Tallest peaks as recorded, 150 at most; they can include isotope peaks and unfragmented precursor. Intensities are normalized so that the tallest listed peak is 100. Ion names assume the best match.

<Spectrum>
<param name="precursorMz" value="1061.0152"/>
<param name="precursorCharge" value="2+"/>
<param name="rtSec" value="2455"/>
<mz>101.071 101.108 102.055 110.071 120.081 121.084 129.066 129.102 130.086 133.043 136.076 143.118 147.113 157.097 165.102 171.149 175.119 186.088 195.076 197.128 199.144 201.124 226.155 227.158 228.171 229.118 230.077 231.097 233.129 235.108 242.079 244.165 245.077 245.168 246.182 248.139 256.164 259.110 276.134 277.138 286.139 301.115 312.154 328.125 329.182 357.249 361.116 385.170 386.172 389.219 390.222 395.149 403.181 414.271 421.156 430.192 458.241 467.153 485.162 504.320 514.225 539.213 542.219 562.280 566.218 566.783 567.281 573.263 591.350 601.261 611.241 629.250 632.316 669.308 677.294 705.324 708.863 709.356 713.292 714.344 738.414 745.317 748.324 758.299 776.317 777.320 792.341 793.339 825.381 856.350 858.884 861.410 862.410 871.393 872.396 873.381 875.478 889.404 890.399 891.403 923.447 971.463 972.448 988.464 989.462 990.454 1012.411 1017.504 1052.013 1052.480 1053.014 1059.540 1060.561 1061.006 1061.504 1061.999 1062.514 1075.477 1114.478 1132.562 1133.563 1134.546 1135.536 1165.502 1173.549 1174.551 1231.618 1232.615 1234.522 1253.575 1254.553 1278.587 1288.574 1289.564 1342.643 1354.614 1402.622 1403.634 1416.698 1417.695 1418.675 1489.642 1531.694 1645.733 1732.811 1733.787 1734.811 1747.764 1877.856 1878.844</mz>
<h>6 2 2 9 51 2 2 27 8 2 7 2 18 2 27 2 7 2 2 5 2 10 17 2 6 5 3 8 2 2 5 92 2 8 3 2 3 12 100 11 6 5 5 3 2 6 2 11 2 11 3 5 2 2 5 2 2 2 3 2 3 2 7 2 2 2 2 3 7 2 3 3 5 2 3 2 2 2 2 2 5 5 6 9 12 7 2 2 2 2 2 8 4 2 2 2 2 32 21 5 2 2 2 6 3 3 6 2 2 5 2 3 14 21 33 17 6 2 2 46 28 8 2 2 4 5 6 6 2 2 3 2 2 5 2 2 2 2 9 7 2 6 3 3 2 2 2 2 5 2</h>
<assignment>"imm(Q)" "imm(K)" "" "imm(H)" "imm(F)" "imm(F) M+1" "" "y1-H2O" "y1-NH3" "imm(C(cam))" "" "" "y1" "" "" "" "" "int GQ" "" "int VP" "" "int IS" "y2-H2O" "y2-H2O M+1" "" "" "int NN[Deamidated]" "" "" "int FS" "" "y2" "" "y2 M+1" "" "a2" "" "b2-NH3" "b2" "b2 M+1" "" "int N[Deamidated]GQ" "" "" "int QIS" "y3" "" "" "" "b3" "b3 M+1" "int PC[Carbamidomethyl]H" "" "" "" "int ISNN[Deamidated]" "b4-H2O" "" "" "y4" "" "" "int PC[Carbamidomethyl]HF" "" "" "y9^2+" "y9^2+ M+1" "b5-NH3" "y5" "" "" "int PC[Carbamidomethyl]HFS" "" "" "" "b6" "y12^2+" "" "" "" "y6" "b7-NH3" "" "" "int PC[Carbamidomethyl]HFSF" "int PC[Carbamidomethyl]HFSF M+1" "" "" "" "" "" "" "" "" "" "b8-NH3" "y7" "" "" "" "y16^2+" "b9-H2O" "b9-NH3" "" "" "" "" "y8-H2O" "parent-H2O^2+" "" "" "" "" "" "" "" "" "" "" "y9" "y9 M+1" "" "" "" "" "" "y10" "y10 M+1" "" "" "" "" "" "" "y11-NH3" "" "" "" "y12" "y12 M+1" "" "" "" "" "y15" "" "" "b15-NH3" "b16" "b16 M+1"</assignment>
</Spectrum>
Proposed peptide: FQISNN[Deamidated]GQVPC[Carbamidomethyl]HFSFIPK
Match probability: 60%
Competing matches: FQISN[Deamidated]NGQVPC[Carbamidomethyl]HFSFIPK (40%)
Too few site-determining ions to place the modification firmly.
Source protein: Inositol polyphosphate 5-phosphatase OCRL (OCRL, Q01968); Location: 587-604; Protein's organism: Homo sapiens; Measured neutral mass: 2120.016 Da

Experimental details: The biological source of the sample is Homo sapiens. Experimental condition: run type: fraction series; strain: HCCLM3; material: cells; health: hepatocellular carcinoma; method: Q Exactive, data-dependent LC-MS/MS. The peptide ions were fragmented by HCD.